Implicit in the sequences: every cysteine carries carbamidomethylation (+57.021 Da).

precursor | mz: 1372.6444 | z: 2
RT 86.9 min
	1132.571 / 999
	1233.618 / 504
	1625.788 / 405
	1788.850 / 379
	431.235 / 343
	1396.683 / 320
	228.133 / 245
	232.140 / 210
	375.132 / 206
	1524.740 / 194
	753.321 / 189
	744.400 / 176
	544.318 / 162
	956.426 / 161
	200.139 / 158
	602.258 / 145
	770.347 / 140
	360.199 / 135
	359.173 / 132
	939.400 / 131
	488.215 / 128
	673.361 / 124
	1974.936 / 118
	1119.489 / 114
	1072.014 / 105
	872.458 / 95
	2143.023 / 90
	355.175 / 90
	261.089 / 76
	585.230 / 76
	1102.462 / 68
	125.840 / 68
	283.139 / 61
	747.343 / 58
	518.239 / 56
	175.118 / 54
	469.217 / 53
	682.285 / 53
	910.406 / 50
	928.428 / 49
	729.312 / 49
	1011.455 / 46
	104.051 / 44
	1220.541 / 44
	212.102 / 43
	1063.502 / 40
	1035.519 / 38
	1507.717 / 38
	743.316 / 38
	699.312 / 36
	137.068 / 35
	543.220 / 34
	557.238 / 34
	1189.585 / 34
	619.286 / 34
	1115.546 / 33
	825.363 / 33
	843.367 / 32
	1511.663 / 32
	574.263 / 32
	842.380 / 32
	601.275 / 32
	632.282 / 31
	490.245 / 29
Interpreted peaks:
104.051,imm(M)
175.118,y1
200.139,a2
212.102,int NP
228.133,b2
232.140,y2
261.089,int ME
283.139,int NPA
355.175,int PAW
359.173,b3
360.199,y3
375.132,int MEN
431.235,y4
469.217,int NPAW
488.215,b4
518.239,int PAWY
544.318,y5
574.263,a5
585.230,b5-NH3
602.258,b5
619.286,int PAWYT
673.361,y6
682.285,b6-NH3
699.312,b6
744.400,y7
747.343,int PAWYTQ
753.321,b7-NH3
770.347,b7
872.458,y8
928.428,a8
939.400,b8-NH3
956.426,b8
1035.519,y9
1063.502,y18-NH3^2
1072.014,y18^2
1102.462,b9-NH3
1115.546,y10-NH3
1119.489,b9
1132.571,y10
1220.541,b10
1233.618,y11
1396.683,y12
1507.717,y13-NH3
1511.663,b12
1524.740,y13
1625.788,y14
1788.850,y15
1974.936,y16
2143.023,y18
Rank 1: NIMENPAWYTQYTPYQAEIAQGR
Est. probability: 99%
Alternatives: none in contention
Modifications: none
Explained intensity: 93%
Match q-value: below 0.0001
From protein: Glycine cleavage system P protein (AXG93_1062s1130, A0A176W5Y8)
Position in protein: 172-194
Organism: Marchantia polymorpha
Measured neutral mass: 2743.274 Da

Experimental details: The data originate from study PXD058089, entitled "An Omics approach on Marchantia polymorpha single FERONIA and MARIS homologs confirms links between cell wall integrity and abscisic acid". Sample from Marchantia polymorpha. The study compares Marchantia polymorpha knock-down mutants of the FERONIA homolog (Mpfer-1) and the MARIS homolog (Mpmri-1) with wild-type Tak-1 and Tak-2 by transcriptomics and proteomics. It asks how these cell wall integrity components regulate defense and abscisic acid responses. The proteins had been digested by trypsin. The spectra come from Q Exactive Plus, and fragmentation was by HCD.